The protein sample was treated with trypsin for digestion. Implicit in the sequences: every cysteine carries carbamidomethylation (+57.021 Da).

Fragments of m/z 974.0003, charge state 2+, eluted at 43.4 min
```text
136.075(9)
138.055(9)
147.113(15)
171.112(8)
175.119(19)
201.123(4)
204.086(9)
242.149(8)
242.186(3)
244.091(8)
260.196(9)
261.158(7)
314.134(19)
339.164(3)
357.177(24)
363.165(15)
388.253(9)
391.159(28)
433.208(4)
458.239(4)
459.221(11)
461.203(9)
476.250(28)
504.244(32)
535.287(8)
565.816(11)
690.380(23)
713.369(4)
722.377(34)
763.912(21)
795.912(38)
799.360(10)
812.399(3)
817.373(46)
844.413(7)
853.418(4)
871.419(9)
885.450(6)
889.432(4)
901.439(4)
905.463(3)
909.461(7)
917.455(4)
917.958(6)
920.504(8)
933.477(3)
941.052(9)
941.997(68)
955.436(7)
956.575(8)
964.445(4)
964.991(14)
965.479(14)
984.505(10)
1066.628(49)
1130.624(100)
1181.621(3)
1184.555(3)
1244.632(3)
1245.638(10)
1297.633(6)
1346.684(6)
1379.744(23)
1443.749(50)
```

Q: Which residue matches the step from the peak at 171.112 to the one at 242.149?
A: Peak-to-peak difference 71.037; matches alanine (A), residue mass 71.037.

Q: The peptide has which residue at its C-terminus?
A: Lysine, K.

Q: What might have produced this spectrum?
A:
1. IGADFPTDPKEQLM[Oxidation]GAIK: 0.99

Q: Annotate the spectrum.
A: [(147.113, "y(1)"), (171.112, "b(2)"), (242.149, "b(3)"), (242.186, "y(2)-H2O"), (244.091, "internal-GAD"), (260.196, "y(2)"), (314.134, "internal-PTD"), (339.164, "b(4)-H2O"), (357.177, "b(4)"), (388.253, "y(4)"), (391.159, "internal-GADF"), (461.203, "internal-DFPT"), (476.250, "a(5)"), (504.244, "b(5)"), (535.287, "y(5)"), (565.816, "y(10)++"), (690.380, "y(13)-CH4SO++"), (713.369, "y(13)-H2O++"), (722.377, "y(13)++"), (763.912, "y(14)-CH4SO++"), (795.912, "y(14)++"), (799.360, "b(8)-H2O"), (817.373, "b(8)"), (844.413, "b(16)++"), (853.418, "y(15)++"), (885.450, "y(17)-CH4SO++"), (905.463, "y(8)"), (917.455, "y(17)++"), (917.958, "y(17)++ M+1"), (941.997, "prec-CH4SO++"), (964.991, "prec-H2O++"), (965.479, "prec-NH3++"), (1066.628, "y(10)-CH4SO"), (1130.624, "y(10)"), (1245.638, "y(11)"), (1346.684, "y(12)"), (1379.744, "y(13)-CH4SO"), (1443.749, "y(13)")]